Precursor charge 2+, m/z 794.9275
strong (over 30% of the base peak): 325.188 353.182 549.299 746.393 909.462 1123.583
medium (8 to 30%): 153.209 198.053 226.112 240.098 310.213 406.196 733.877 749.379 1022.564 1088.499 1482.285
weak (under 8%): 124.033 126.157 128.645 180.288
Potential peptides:
#1 (pyro)-QQIITLYLEELDK (90%)
Modifications: cyclisation to pyroglutamate on the N-terminus; Elemental formula: C73H117N15O24; Error: +0.5 ppm; Matched intensity: 75%; Cleavages seen: 5 of 12; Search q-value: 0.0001; Protein: Transcription elongation regulator 1 isoform X1 (LOC113507925, A0A7E5X0I1); Location: 1156-1168; Species: Trichoplusia ni; Neutral mass: 1587.840 Da
Peak annotations: b2 at 240.098; a3 at 325.188; b3 at 353.182; int(YLE) at 406.196; b5-H2O at 549.299; y6 at 746.393; y7 at 909.462; y9 at 1123.583

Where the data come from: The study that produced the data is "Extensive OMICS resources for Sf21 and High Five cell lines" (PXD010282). The study's record names Spodoptera frugiperda and Trichoplusia ni. Conditions of this sample: strain: High Five; material: cells; extract: tryptic peptides, high pH reversed-phase prefractionated; method: MaxQuant Andromeda peak list, HCD FTMS. Digested with trypsin. Processing: isotope clusters collapsed and converted to charge 1; other peaks left as measured.